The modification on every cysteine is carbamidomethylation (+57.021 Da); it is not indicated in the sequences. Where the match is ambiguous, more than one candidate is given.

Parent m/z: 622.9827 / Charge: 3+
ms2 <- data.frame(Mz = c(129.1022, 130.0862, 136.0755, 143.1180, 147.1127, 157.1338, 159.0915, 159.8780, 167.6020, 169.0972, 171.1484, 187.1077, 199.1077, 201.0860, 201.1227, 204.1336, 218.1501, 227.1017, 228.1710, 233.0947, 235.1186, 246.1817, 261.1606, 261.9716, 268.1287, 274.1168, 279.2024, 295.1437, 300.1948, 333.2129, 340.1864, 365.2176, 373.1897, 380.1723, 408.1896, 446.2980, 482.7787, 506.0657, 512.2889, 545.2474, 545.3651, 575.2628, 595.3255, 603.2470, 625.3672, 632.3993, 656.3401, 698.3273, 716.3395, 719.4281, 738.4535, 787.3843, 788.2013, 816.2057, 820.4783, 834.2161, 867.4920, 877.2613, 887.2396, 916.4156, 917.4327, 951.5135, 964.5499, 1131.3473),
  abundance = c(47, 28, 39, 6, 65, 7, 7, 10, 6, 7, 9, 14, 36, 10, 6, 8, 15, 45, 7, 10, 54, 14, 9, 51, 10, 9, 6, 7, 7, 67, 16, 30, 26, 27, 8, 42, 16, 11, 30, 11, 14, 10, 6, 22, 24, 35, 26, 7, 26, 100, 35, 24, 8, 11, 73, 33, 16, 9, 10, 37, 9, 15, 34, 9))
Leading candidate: MPTSWLAEMTSSVISVK (prob. 99%)
Chemical formula: C82H135N19O26S2
Monoisotopic mass: 1865.9267 Da
Precursor error: -0.2 ppm
Explained intensity: 45%
Bond coverage: 11 of 16
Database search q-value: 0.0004
Protein's organism: Homo sapiens
Precursor neutral mass: 1865.926 Da
Residues the ladder does not order: M1-L6
Fragment assignments: 719.4281 (y7); 820.4783 (y8); 333.2129 (y3); 147.1127 (y1); 129.1022 (y1-H2O); 446.2980 (y4); 916.4156 (b8); 632.3993 (y6); 130.0862 (y1-NH3); 656.3401 (internal-PTSWLA); 716.3395 (b6); 787.3843 (b7); 951.5135 (y9); 545.3651 (y5); 246.1817 (y2); 228.1710 (y2-H2O); 159.0915 (immonium W); 698.3273 (b6-H2O)

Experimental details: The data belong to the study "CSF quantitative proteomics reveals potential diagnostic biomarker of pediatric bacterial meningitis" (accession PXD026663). Biological source: Homo sapiens. The proteins had been digested by trypsin. Measured on Q Exactive. Fragment peaks have been charge-reduced to 1+ wherever their charge could be determined.